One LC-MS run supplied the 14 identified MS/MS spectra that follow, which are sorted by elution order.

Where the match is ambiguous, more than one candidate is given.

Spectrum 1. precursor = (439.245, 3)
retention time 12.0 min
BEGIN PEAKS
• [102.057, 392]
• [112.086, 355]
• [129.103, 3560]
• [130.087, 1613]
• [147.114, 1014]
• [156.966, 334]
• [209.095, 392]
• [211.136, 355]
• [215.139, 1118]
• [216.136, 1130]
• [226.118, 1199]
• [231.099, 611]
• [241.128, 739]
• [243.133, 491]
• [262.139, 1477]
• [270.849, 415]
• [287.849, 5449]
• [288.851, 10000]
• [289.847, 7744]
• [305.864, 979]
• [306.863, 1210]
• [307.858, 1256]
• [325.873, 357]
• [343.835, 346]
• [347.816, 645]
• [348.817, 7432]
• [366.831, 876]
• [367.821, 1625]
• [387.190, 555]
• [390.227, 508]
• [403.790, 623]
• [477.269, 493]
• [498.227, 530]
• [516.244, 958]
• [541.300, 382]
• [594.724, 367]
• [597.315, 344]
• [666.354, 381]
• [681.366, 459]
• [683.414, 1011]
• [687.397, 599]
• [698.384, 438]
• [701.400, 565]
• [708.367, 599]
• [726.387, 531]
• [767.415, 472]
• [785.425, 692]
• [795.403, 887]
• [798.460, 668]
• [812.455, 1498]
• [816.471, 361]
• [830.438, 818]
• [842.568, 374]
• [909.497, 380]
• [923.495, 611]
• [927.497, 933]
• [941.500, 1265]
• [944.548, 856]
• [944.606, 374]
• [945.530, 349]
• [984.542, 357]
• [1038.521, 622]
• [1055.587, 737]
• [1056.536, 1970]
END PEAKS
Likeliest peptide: IEETRPLSKDK
Chance of being right: 0.90
Explained peaks: immonium R-NH3 (112.086) | y1-H2O (129.103) | y1-NH3 (130.087) | y1 (147.114) | a2 (215.139) | b2 (243.133) | y2 (262.139) | y3 (390.227) | y4 (477.269) | y6 (687.397) | a6 (698.384) | b6-H2O (708.367) | b6 (726.387) | y8 (944.548) | y9-H2O (1055.587)

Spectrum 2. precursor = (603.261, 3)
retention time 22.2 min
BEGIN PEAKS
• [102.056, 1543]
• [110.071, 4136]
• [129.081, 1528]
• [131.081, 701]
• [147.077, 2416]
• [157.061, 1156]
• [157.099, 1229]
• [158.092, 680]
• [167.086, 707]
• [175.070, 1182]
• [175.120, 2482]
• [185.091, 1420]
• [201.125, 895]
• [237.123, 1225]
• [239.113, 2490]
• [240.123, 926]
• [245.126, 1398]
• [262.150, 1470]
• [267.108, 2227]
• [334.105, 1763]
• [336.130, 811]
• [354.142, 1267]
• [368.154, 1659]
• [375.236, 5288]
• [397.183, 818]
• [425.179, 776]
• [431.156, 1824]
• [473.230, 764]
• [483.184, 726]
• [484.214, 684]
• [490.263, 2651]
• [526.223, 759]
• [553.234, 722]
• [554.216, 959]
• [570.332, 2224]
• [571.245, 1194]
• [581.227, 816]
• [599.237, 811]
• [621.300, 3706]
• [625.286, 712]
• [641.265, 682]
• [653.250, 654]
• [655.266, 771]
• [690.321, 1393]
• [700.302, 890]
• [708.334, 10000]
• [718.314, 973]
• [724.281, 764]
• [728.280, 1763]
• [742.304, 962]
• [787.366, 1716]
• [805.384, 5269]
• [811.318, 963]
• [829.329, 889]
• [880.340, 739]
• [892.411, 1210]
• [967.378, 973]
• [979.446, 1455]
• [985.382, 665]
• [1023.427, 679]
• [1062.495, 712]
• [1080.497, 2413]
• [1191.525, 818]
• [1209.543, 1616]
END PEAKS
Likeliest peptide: SSADTHETSSPSMDISR
Chance of being right: 0.99
Explained peaks: immonium E (102.056) | immonium H (110.071) | a2 (147.077) | b2-H2O (157.061) | y1-NH3 (158.092) | b2 (175.070) | y1 (175.120) | SP internal (185.091) | IS internal (201.125) | y4-NH3(2+) (237.123) | TH internal (239.113) | y2-NH3 (245.126) | y2 (262.150) | HE internal (267.108) | SMD internal (334.105) | DTH-H2O internal (336.130) | DTH internal (354.142) | THE internal (368.154) | y3 (375.236) | ADTH internal (425.179) | PSMD internal (431.156) | y4-NH3 (473.230) | DTHE internal (483.184) | y4 (490.263) | a6 (571.245) | b6-H2O (581.227) | b6 (599.237) | y5 (621.300) | y6-H2O (690.321) | y6 (708.334) | b7 (728.280) | y7-H2O (787.366) | y7 (805.384) | b8-H2O (811.318) | b8 (829.329) | y8 (892.411) | y9 (979.446) | b10-H2O (985.382) | y10-H2O (1062.495) | y10 (1080.497) | y11-H2O (1191.525) | y11 (1209.543)

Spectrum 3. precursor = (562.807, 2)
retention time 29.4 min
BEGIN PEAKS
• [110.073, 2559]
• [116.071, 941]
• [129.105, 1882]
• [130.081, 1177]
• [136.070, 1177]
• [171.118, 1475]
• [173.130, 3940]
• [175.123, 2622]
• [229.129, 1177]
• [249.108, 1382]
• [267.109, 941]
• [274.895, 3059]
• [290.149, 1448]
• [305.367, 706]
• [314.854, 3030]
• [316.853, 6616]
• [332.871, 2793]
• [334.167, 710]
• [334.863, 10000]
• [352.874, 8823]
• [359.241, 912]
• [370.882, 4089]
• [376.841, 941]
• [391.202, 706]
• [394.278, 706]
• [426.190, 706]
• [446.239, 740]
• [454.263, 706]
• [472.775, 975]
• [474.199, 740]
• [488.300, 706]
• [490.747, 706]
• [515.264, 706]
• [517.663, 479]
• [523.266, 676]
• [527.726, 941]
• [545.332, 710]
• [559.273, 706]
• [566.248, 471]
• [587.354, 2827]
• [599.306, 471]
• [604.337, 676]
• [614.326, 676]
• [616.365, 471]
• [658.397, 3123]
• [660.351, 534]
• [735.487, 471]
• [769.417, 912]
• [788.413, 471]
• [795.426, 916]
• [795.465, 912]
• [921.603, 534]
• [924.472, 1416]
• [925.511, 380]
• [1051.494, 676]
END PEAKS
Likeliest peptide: SIEHAVELAR
Chance of being right: 0.90
Explained peaks: immonium H (110.073) | a2 (173.130) | y2-NH3 (229.129) | y3 (359.241) | y5 (587.354) | y6 (658.397) | y8 (924.472)

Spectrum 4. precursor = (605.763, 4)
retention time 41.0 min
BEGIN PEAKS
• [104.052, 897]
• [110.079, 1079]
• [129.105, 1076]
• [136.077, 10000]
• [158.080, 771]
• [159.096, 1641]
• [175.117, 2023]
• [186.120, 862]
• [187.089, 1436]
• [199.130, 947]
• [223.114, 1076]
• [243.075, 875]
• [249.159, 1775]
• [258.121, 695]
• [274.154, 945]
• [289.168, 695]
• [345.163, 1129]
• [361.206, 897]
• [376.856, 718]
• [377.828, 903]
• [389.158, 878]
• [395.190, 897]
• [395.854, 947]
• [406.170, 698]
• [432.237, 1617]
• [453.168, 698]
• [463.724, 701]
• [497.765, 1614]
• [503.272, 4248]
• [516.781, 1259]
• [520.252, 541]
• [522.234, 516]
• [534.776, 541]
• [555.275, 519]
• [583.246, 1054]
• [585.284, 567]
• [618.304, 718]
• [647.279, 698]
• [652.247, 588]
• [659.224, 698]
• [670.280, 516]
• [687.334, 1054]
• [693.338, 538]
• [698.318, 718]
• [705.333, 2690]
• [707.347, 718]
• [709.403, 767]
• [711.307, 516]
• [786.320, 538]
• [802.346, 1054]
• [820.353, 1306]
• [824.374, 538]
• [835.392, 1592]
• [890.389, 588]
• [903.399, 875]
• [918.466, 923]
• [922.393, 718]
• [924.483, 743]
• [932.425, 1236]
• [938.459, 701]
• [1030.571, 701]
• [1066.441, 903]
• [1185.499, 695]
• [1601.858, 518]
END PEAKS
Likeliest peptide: QFHGKEMSYNNYTDSDAAWR
Chance of being right: 0.90
Explained peaks: immonium M (104.052) | immonium Y (136.077) | y1 (175.117) | b2-H2O (258.121) | b3-H2O (395.190) | y3 (432.237) | y4 (503.272) | y5 (618.304) | y6-H2O (687.334) | y6 (705.333) | y7-H2O (802.346) | y7 (820.353) | y8-H2O (903.399) | y9-H2O (1066.441)

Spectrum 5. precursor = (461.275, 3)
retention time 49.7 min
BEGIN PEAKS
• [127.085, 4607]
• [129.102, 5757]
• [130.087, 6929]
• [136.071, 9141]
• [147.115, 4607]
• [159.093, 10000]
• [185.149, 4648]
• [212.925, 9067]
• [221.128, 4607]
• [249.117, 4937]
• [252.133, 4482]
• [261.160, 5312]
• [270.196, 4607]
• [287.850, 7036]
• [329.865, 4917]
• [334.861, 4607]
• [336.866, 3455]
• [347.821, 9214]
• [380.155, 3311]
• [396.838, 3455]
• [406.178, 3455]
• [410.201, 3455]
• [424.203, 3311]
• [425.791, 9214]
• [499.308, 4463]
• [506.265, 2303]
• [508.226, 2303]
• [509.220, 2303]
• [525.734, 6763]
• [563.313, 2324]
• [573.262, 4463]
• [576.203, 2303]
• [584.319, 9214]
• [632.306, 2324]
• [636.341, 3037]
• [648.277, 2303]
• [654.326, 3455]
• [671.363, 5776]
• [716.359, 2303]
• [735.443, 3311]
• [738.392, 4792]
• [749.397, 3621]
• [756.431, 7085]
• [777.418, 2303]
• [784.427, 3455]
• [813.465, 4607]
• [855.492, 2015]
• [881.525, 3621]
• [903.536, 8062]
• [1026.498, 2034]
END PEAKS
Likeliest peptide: RLQADSLVLAAPK
Chance of being right: 0.90
Explained peaks: b2-NH3(2+) (127.085) | y1-H2O (129.102) | y1-NH3 (130.087) | y1 (147.115) | b2 (270.196) | b5 (584.319) | b6-NH3 (654.326) | a7 (756.431) | b7 (784.427)

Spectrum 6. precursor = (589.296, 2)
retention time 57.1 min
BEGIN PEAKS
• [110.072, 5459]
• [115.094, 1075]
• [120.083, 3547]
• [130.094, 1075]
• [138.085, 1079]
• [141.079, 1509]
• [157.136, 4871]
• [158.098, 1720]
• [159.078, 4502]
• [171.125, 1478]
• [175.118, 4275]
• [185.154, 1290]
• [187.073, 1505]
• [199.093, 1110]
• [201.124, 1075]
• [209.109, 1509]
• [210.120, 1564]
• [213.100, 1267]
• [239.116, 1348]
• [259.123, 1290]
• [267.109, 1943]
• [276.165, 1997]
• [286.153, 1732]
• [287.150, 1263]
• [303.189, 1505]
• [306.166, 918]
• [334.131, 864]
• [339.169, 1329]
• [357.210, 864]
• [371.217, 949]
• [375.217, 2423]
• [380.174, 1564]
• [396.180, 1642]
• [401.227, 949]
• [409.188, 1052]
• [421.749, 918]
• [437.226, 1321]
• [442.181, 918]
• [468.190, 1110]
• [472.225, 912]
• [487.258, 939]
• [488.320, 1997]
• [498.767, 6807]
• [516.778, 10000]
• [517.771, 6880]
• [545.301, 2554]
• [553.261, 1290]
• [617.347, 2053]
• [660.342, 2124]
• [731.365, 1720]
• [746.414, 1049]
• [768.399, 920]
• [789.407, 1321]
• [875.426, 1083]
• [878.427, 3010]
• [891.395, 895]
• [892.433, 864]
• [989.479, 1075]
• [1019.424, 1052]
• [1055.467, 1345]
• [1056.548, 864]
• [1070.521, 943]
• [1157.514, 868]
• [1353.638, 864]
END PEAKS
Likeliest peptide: GEIFADLEQR
Chance of being right: 0.99
Explained peaks: immonium F (120.083) | a2 (159.078) | y1 (175.118) | b2 (187.073) | y2-NH3 (286.153) | y8-H2O(2+) (487.258) | y4 (545.301) | y5 (660.342) | y6 (731.365) | b8 (875.426) | y7 (878.427)

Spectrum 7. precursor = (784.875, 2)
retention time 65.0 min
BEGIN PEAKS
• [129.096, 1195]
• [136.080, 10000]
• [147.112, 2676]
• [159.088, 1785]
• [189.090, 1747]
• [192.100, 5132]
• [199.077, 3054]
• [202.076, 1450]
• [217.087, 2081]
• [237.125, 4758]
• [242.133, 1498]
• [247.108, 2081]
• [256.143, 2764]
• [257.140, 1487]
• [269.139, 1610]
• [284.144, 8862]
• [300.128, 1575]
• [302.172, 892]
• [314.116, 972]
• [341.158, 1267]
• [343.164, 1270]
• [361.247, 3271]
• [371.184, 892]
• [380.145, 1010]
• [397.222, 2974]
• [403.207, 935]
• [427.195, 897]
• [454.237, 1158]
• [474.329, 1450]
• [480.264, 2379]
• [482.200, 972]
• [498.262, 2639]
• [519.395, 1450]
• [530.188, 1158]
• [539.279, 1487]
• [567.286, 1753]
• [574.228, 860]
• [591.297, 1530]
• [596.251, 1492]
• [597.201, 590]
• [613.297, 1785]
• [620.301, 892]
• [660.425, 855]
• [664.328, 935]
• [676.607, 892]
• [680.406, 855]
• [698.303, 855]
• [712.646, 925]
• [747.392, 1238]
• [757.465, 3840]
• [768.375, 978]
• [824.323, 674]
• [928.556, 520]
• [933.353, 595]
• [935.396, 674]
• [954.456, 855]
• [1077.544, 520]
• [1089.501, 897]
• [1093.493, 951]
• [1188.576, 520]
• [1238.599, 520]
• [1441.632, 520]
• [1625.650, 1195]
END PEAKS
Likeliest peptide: YTDTDESPWITIK
Chance of being right: 0.90
Explained peaks: y1 (147.112) | a2 (237.125) | b2-H2O (247.108) | y3 (361.247) | b3 (380.145) | y4 (474.329) | y6 (757.465)

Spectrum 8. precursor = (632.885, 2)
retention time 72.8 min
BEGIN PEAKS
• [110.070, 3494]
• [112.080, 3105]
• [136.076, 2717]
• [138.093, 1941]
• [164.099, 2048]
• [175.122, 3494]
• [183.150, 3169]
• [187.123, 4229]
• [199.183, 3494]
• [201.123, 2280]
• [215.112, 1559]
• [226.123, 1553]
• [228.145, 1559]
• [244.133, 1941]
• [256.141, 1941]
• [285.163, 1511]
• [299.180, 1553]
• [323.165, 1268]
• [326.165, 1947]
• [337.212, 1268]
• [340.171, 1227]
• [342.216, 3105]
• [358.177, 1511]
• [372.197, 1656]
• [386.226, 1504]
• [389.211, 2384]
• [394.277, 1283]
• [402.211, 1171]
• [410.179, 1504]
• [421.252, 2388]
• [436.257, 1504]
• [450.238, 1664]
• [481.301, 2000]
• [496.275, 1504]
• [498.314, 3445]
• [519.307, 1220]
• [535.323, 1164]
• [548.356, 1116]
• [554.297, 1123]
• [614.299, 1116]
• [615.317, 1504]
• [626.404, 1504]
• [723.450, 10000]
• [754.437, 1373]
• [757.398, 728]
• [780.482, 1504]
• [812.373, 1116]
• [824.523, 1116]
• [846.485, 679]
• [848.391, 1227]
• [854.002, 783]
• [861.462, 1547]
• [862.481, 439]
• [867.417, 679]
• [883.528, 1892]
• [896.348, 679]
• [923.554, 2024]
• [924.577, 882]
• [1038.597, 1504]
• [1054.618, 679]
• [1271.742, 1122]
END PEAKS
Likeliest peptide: LLDVTPGAPLLR
Chance of being right: 0.90
Explained peaks: y1 (175.122) | a2 (199.183) | PGAPL internal (436.257) | y6 (626.404) | y7 (723.450) | b9-H2O (846.485) | y9 (923.554) | y10 (1038.597)

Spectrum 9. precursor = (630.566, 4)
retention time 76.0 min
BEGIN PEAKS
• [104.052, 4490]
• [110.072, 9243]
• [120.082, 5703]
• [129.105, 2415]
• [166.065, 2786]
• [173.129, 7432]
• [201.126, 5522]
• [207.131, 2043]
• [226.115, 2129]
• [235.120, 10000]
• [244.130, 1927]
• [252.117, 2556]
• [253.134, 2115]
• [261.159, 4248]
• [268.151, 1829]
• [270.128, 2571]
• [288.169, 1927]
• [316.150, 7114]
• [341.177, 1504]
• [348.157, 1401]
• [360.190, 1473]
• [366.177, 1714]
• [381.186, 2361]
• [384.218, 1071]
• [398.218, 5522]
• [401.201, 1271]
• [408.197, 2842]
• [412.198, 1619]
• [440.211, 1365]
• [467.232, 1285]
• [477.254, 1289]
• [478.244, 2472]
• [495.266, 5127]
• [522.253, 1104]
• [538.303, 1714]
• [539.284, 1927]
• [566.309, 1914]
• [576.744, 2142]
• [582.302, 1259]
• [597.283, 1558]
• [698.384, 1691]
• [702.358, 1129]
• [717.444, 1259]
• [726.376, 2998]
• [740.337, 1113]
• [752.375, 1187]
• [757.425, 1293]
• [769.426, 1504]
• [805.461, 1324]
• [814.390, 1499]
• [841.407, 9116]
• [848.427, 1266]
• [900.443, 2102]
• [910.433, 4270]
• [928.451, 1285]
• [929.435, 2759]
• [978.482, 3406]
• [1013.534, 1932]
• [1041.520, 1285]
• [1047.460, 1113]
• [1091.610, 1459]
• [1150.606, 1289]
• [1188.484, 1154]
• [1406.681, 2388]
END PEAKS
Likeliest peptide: SLDLHPERTIEDSIVGMMPHNK
Chance of being right: 0.90
Explained peaks: immonium M (104.052) | immonium H (110.072) | a2 (173.129) | b2 (201.126) | y2-NH3 (244.130) | y2 (261.159) | b3 (316.150) | DLH internal (366.177) | y3-NH3 (381.186) | y3 (398.218) | y4-NH3 (478.244) | y4 (495.266) | b12 (1406.681)

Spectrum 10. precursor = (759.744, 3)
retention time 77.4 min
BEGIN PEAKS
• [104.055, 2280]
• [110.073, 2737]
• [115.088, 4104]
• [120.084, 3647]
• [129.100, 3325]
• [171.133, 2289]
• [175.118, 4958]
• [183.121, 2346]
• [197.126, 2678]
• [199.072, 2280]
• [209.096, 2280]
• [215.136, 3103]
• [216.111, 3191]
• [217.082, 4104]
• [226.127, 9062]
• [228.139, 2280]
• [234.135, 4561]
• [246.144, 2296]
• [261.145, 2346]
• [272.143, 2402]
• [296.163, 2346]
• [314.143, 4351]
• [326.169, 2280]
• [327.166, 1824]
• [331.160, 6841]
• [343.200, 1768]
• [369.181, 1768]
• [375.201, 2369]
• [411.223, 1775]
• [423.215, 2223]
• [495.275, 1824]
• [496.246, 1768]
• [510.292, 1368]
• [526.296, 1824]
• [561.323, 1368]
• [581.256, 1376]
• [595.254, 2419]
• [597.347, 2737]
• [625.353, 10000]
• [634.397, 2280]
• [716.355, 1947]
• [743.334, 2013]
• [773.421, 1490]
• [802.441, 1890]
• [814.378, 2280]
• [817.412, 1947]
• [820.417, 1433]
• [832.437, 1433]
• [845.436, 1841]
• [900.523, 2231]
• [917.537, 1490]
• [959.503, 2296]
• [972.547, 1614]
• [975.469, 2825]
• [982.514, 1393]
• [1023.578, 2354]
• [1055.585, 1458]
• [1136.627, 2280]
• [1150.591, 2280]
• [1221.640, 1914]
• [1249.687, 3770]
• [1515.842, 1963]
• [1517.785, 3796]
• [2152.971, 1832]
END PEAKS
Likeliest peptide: INFLHPKDAGGVLLEITQPQS
Chance of being right: 0.90
Explained peaks: immonium H (110.073) | y2-NH3 (217.082) | b2 (228.139) | TQP internal (327.166) | y3 (331.160) | ITQ internal (343.200) | b3 (375.201) | FLHP internal (495.275) | b5 (625.353) | b11 (1150.591) | b12 (1249.687)

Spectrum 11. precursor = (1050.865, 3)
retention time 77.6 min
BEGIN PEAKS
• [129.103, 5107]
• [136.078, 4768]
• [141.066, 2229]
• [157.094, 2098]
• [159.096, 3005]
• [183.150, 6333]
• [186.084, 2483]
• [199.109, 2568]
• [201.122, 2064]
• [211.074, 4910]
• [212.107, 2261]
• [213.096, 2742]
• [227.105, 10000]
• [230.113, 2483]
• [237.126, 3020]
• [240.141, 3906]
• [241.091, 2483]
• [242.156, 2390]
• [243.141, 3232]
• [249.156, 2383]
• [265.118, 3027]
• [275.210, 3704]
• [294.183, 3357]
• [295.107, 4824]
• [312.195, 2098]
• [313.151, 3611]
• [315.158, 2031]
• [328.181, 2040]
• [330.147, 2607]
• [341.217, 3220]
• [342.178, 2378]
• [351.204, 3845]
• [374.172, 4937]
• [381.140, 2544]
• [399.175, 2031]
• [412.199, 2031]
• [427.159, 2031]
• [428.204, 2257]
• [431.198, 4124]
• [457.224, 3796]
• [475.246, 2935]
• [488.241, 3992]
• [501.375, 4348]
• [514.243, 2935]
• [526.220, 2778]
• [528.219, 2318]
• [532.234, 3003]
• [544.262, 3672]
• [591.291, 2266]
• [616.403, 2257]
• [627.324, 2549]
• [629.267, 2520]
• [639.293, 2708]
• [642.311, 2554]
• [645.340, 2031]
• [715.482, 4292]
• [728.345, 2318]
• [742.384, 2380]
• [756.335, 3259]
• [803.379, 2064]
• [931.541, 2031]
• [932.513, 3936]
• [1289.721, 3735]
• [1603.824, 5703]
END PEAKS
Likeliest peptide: ASVGNPEFTGPITYIGQEETQTDVDLLKK
Chance of being right: 0.90
Explained peaks: y1-H2O (129.103) | immonium Y (136.078) | b2-H2O (141.066) | y2 (275.210) | y4 (501.375) | y5 (616.403) | y11(2+) (645.340) | y6 (715.482) | y8 (931.541) | y14 (1603.824)

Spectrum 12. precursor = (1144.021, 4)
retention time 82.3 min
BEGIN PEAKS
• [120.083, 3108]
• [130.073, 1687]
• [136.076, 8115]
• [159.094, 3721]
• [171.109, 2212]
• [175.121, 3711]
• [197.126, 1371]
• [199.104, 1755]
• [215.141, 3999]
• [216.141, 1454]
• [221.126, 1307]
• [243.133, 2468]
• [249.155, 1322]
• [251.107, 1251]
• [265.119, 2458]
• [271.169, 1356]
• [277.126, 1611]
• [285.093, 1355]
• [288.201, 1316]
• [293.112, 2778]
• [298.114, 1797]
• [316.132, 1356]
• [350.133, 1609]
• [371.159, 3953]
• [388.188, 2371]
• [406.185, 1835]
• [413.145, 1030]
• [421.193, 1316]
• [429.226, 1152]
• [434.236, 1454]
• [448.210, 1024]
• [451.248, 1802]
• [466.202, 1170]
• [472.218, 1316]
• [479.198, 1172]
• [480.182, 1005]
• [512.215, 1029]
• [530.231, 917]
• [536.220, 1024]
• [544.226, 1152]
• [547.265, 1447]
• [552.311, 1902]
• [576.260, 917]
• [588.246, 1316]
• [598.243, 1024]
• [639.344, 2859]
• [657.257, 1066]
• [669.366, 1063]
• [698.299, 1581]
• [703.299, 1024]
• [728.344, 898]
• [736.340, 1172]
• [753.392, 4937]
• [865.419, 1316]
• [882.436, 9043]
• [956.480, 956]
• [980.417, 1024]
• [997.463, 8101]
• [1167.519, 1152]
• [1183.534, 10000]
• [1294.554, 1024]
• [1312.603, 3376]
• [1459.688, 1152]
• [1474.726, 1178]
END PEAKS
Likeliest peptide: ELYEADYADVFKGDKQWQELDVPTGDTFEWDENSTYIR
Chance of being right: 0.90
Explained peaks: immonium F (120.083) | immonium Y (136.076) | immonium W (159.094) | y1 (175.121) | a2 (215.141) | b2 (243.133) | TY internal (265.119) | y2 (288.201) | YE internal (293.112) | EW internal (316.132) | ADY internal (350.133) | PTGD internal (371.159) | b3-H2O (388.188) | y3-NH3 (434.236) | y4 (552.311) | y5 (639.344) | b6-H2O (703.299) | y6 (753.392) | y7-NH3 (865.419) | y7 (882.436) | y8-NH3 (980.417) | y8 (997.463) | y9 (1183.534) | y10-H2O (1294.554) | y10 (1312.603)

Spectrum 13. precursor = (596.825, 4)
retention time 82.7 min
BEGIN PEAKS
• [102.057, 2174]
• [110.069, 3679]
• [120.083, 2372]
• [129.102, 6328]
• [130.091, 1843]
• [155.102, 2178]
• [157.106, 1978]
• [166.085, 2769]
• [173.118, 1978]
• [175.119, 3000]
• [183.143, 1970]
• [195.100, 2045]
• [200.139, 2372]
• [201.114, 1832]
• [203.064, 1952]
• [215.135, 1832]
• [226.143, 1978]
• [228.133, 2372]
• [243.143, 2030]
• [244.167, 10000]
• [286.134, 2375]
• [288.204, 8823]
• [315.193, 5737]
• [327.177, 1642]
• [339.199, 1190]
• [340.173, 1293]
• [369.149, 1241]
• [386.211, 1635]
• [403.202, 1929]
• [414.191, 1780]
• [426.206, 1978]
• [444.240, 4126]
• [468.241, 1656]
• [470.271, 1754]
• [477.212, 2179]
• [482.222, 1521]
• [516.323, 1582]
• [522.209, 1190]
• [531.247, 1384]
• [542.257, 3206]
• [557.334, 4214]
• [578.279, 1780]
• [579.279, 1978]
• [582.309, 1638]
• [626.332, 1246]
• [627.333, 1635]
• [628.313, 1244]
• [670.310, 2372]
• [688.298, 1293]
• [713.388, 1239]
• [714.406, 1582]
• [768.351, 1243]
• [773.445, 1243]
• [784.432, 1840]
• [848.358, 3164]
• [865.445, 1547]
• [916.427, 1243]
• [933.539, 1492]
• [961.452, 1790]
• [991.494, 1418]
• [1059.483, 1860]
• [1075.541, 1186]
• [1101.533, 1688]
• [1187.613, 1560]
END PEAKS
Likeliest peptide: SDAKETTDILIKDAVAGVLEAPK
Chance of being right: 0.90
Explained peaks: y1-H2O (129.102) | b2 (203.064) | y2 (244.167) | y4 (444.240) | b5 (531.247) | y5 (557.334) | b8 (848.358) | b9 (961.452) | b11 (1187.613)

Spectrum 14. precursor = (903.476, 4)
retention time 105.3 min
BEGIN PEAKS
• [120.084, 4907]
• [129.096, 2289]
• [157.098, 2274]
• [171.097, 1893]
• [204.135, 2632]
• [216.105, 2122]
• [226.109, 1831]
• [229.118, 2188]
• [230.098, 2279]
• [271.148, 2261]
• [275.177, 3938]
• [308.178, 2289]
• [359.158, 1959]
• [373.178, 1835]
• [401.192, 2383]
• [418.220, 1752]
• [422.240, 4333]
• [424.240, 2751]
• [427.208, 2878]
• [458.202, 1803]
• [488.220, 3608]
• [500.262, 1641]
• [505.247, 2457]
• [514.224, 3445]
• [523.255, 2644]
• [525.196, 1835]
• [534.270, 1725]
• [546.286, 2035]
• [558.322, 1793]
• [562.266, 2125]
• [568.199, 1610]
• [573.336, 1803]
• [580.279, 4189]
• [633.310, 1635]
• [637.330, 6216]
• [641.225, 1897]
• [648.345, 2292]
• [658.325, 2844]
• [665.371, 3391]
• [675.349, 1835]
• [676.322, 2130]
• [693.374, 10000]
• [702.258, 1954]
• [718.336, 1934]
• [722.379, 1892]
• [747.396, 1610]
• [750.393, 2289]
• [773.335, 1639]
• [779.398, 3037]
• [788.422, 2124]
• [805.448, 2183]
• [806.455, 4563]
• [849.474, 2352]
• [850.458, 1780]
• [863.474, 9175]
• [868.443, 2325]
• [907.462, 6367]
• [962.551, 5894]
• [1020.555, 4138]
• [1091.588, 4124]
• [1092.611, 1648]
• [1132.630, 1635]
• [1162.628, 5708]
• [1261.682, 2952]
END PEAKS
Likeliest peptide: LGHSQGILGVEAVDNEEDVLAFAILLGAAASQFAGK
Chance of being right: 0.90
Explained peaks: GV internal (157.098) | y2 (204.135) | VE internal (229.118) | y4 (422.240) | b5-H2O (505.247) | b5 (523.255) | b11(2+) (546.286) | y12-H2O(2+) (558.322) | b6-H2O (562.266) | b6 (580.279) | y6 (637.330) | a7 (665.371) | b7-H2O (675.349) | b7 (693.374) | y8 (779.398) | b8 (806.455) | y9 (850.458) | b9 (863.474) | y10 (907.462) | b10 (962.551) | y11 (1020.555) | b11 (1091.588) | b12 (1162.628) | b13 (1261.682)

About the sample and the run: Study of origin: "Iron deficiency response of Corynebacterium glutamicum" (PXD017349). organism=Corynebacterium glutamicum ATCC 13032. The study examines how the soil bacterium Corynebacterium glutamicum adjusts its proteome to iron limitation during growth in glucose minimal medium. Wild-type cells were grown with regular (36 µM) or low (1 µM) iron in biological triplicates, with technical replicates, and harvested in late exponential phase. They were analysed by shotgun nanoLC-MS/MS and SWATH-MS quantification. Experimental condition: strain: ATCC 13032; genotype: wild type; material: cells; medium: glucose minimal medium; time: late exponential phase; treatment: regular iron; dose: 36 µM iron. Proteins were proteolysed with trypsin. The instrument was TripleTOF 6600.